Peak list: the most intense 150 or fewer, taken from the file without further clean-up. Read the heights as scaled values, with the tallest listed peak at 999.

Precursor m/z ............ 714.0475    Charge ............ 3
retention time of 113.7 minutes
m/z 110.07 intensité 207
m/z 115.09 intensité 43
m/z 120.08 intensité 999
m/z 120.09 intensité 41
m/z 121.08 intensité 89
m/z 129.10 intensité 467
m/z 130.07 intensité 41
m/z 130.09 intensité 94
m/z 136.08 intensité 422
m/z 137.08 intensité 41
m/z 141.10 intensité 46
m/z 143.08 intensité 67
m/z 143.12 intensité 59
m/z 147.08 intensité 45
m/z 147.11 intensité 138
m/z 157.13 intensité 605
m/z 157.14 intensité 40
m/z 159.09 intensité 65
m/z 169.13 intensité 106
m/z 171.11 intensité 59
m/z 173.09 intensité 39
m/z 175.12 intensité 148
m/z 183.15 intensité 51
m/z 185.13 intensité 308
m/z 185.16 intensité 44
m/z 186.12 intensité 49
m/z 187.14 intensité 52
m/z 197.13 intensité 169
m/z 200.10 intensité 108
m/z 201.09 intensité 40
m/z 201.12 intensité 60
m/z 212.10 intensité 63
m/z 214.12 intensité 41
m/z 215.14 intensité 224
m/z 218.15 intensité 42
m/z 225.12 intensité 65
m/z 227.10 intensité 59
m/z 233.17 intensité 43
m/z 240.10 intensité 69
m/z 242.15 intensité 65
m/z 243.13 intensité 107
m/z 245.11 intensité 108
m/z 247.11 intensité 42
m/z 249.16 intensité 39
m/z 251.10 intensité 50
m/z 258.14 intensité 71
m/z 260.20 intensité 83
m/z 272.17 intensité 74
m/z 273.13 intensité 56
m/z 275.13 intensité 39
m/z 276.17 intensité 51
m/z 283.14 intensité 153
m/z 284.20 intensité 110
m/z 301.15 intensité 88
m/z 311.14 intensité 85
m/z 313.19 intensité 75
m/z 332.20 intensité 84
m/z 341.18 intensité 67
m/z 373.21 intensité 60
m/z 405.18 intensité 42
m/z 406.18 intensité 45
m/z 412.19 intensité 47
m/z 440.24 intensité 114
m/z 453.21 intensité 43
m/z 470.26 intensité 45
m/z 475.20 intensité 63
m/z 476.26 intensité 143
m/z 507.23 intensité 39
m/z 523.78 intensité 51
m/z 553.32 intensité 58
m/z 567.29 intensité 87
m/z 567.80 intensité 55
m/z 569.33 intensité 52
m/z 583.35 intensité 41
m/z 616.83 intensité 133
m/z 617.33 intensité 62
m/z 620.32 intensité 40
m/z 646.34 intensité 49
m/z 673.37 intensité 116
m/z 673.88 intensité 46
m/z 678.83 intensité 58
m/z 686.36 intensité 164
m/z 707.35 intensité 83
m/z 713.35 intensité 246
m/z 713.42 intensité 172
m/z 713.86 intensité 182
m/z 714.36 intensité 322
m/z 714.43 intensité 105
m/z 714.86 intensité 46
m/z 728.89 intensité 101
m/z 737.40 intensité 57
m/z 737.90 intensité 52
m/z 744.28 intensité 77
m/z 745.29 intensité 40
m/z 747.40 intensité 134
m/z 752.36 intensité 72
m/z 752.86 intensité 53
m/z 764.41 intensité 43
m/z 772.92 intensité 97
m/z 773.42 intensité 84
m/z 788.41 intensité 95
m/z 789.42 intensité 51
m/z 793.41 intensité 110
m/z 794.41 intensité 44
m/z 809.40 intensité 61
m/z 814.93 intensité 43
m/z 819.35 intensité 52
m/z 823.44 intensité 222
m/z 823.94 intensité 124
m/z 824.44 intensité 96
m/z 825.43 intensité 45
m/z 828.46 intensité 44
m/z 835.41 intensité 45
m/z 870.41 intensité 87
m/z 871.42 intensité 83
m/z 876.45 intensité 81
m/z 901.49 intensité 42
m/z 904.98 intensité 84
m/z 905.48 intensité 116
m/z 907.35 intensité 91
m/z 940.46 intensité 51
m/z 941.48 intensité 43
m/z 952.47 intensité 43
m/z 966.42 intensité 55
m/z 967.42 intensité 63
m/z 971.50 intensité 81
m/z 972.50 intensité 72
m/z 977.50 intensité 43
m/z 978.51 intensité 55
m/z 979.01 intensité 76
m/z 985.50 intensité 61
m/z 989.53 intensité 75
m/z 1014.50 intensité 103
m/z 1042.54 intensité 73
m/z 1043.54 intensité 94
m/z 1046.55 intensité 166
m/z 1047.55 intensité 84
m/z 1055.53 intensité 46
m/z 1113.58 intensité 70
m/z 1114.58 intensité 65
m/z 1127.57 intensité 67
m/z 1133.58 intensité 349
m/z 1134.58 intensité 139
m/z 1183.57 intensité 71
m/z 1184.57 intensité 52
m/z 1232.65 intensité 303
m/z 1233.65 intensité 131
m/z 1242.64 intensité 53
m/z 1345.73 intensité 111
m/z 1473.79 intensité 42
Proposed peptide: AIFYTAQIVSGLEH(cam)LHQR
Certainty: 0.90
Other possibilities: none close
Modified residues: carbamidomethylation on H14; Theoretical neutral mass: 2139.1225 Da; Share of listed intensity explained: 52%; Cleavages seen: 15 of 17; Protein match: Rhodopsin kinase GRK1 (GRK1, P28327); Taxon: Bos taurus; Neutral mass: 2139.121 Da; Order not fixed by the main ion series: A1-I2, H16-Q17
Peak labels: 175.12 -> y1+, 440.24 -> y3+, 553.32 -> y4+, 747.40 -> y5+, 876.45 -> y6+, 989.53 -> y7+, 1046.55 -> y8+, 523.78 -> y8++, 1133.58 -> y9+, 567.29 -> y9++, 1232.65 -> y10+, 616.83 -> y10++, 1345.73 -> y11+, 673.37 -> y11++, 1473.79 -> y12+, 737.40 -> y12++, 772.92 -> y13++, 823.44 -> y14++, 904.98 -> y15++, 978.51 -> y16++, 185.13 -> b2+, 332.20 -> b3+, 728.89 -> y12-NH3++, 764.41 -> y13-NH3++, 814.93 -> y14-NH3++, 157.13 -> a2+, 143.12 -> int(GL-CO), 171.11 -> int(GL), 173.09 -> int(TA), 200.10 -> int(AQ), 215.14 -> int(LE-CO), 225.12 -> int(LE-H2O), 242.15 -> int(QI), 243.13 -> int(LE), 258.14 -> int(SGL), 283.14 -> int(FY-CO), 301.15 -> int(TAQ), 311.14 -> int(FY), 313.19 -> int(AQI), 412.19 -> int(FYT), 110.07 -> imm. H, 120.08 -> imm. F, 136.08 -> imm. Y, 121.08 -> imm. F isotope, 137.08 -> imm. Y isotope, 567.80 -> y9++ isotope, 617.33 -> y10++ isotope, 673.88 -> y11++ isotope, 737.90 -> y12++ isotope, 773.42 -> y13++ isotope, 823.94 -> y14++ isotope, 905.48 -> y15++ isotope, 979.01 -> y16++ isotope, 1047.55 -> y8+ isotope, 1134.58 -> y9+ isotope, 1233.65 -> y10+ isotope

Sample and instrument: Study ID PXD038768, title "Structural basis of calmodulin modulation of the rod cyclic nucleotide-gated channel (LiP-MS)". organism=Bos taurus. Experimental condition: material: rod outer segment membranes. Digestion protease: trypsin. Fragmentation by HCD; spectra measured on Orbitrap Exploris 480.